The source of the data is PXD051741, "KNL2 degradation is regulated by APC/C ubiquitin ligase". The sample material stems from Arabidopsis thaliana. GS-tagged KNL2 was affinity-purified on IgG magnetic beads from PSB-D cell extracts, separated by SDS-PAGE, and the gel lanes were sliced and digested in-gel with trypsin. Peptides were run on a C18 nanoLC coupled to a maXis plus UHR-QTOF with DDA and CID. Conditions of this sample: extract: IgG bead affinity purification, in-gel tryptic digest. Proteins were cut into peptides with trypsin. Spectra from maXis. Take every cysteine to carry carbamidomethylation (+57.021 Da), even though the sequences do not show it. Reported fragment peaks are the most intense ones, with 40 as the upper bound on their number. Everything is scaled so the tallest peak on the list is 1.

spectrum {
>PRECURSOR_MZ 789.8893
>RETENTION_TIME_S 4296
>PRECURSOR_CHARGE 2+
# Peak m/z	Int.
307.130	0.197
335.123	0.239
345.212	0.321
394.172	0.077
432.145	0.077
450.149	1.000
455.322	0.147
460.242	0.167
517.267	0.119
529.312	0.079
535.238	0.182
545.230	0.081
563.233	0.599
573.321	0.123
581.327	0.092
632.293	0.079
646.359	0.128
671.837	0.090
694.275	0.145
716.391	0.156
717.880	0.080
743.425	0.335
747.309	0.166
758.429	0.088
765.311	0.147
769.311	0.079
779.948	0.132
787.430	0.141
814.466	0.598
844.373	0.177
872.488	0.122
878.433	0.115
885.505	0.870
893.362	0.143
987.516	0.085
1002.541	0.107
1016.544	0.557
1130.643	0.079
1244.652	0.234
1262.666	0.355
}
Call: [+42.0106]-YEDLMAAGIIDPTK, probability 0.85 or something else, probability 0.15
Modified residues: acetylation on the N-terminus | Formula: C70H111N15O24S | Theoretical neutral mass: 1577.7647 Da | Precursor error: -0.4 ppm | Precursor neutral mass: 1577.764 Da
Fragment matches:
  307.130 a2
  335.123 b2
  345.212 y3
  432.145 b3-H2O
  450.149 b3
  460.242 y4
  535.238 a4
  545.230 b4-H2O
  563.233 b4
  573.321 y5
  694.275 b5
  743.425 y7
  747.309 b6-H2O
  765.311 b6
  814.466 y8
  885.505 y9
  893.362 b8
  1016.544 y10
  1244.652 y12